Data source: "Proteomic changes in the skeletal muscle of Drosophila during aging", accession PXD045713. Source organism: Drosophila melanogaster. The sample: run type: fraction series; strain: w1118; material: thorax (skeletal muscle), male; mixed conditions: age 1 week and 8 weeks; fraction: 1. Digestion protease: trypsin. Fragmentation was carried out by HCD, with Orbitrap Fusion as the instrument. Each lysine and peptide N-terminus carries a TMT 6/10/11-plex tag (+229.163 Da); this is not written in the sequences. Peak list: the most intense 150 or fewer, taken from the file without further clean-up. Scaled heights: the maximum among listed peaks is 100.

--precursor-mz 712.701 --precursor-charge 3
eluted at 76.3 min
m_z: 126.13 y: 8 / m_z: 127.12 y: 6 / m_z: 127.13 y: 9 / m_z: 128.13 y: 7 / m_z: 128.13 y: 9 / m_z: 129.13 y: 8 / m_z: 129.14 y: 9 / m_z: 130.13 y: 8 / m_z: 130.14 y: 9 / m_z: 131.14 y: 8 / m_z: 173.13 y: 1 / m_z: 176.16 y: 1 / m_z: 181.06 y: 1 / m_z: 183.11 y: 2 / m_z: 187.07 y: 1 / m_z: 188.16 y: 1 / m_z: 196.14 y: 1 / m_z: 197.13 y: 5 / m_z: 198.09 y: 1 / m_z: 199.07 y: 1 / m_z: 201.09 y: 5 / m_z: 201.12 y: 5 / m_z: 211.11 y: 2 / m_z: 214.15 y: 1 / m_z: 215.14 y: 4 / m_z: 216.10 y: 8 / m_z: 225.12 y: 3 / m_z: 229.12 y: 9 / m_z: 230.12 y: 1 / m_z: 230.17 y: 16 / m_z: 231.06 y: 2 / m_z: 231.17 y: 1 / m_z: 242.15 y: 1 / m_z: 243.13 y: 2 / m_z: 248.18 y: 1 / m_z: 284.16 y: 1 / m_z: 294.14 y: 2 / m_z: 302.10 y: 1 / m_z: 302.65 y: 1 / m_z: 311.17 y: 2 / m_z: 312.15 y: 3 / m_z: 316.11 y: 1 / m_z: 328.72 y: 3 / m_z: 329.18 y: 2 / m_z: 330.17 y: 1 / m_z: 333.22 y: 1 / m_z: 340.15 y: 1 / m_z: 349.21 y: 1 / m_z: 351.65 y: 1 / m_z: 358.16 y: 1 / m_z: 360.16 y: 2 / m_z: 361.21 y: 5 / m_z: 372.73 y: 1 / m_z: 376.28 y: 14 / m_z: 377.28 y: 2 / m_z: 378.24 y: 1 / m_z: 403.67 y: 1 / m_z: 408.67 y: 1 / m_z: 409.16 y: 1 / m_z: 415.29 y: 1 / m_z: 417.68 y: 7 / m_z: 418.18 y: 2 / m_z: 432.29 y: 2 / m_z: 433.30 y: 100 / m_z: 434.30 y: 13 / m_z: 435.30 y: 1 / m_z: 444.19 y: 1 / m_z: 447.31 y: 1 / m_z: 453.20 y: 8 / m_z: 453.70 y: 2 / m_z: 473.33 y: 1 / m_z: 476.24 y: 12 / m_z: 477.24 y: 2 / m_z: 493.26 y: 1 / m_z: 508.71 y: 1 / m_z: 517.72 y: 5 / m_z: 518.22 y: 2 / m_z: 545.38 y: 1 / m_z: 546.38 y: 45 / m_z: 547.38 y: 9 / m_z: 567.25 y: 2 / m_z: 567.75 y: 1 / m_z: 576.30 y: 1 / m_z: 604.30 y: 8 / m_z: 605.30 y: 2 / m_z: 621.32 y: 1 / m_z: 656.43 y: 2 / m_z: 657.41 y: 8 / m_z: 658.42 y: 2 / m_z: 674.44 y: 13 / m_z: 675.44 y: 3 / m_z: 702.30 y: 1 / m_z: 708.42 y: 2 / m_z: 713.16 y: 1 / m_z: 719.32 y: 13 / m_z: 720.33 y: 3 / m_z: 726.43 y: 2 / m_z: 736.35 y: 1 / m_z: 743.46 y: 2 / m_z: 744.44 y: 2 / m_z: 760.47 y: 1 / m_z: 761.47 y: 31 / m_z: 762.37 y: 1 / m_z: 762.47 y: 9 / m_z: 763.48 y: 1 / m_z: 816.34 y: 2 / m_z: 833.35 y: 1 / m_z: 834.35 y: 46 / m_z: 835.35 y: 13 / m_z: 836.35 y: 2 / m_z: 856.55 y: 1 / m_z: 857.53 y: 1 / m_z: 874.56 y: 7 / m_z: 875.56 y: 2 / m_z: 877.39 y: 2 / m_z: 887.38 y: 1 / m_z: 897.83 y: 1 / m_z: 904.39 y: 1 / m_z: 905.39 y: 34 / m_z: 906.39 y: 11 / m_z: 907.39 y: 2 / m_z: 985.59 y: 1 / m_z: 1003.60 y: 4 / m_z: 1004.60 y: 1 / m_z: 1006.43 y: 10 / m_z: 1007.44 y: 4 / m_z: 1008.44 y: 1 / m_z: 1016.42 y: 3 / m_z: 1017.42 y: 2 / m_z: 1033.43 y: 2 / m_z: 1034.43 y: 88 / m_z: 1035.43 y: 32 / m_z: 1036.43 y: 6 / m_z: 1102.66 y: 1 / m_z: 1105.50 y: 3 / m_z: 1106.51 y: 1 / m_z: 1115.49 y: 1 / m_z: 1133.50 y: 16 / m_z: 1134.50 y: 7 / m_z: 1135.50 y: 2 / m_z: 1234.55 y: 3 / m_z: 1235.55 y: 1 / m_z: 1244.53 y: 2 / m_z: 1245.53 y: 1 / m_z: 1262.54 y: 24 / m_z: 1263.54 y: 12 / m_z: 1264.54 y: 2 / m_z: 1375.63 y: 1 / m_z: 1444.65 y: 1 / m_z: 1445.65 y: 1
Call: MDQDDAEVEISQLGK
Confidence in the match: almost certain
Monoisotopic mass: 2135.0822 Da; Matched intensity: 91%; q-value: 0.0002; Protein's organism: Drosophila melanogaster; Measured neutral mass: 2135.081 Da
Peak labels: reporter (126.13), reporter (127.12), reporter (127.13), reporter (128.13), reporter (128.13), reporter (129.13), reporter (129.14), reporter (130.13), reporter (130.14), reporter (131.14), int(IS-CO) (173.13), int(IS-H2O) (183.11), int(DA) (187.07), int(SQ-H2O) (198.09), int(AE) (201.09), int(IS) (201.12), int(EV-H2O) (211.11), int(QL-CO) (214.15), int(EI-CO) (215.14), int(SQ) (216.10), int(EI-H2O) (225.12), int(EV) (229.12), int(EV) isotope (230.12), cleaved tag (230.17), int(DD) (231.06), cleaved tag isotope (231.17), int(QL) (242.15), int(EI) (243.13), int(DDA) (302.10), int(ISQ-H2O) (311.17), int(EIS-H2O) (312.15), int(DAE) (316.11), int(ISQ) (329.18), int(EIS) (330.17), a1 (333.22), int(EVE-H2O) (340.15), int(EVE) (358.16), b1 (361.21), y5-NH3++ (372.73), y1 (376.28), y1 isotope (377.28), y2-H2O (415.29), y2 (433.30), y2 isotope (434.30), y2 2nd isotope (435.30), b2 (476.24), b2 isotope (477.24), y3 (546.38), y3 isotope (547.38), a3 (576.30), b3 (604.30), b3 isotope (605.30), y4-H2O (656.43), y4-NH3 (657.41), y4-NH3 isotope (658.42), y4 (674.44), y4 isotope (675.44), b4-NH3 (702.30), b4 (719.32), b4 isotope (720.33), y5-H2O (743.46), y5-NH3 (744.44), y5 (761.47), y5 isotope (762.47), y5 2nd isotope (763.48), b5-H2O (816.34), b5 (834.35), b5 isotope (835.35), b5 2nd isotope (836.35), y6-H2O (856.55), y6-NH3 (857.53), y6 (874.56), y6 isotope (875.56), a6 (877.39), b6-H2O (887.38), b6 (905.39), b6 isotope (906.39), b6 2nd isotope (907.39), y7-H2O (985.59), y7 (1003.60), y7 isotope (1004.60), a7 (1006.43), a7 isotope (1007.44), a7 2nd isotope (1008.44), b7-H2O (1016.42), b7-H2O isotope (1017.42), b7 (1034.43), b7 isotope (1035.43), b7 2nd isotope (1036.43), y8 (1102.66), a8 (1105.50), a8 isotope (1106.51), b8-H2O (1115.49), b8 (1133.50), b8 isotope (1134.50), b8 2nd isotope (1135.50), a9 (1234.55), a9 isotope (1235.55), b9-H2O (1244.53), b9-H2O isotope (1245.53), b9 (1262.54), b9 isotope (1263.54), b9 2nd isotope (1264.54), b10 (1375.63), b11-H2O (1444.65), b11-H2O isotope (1445.65)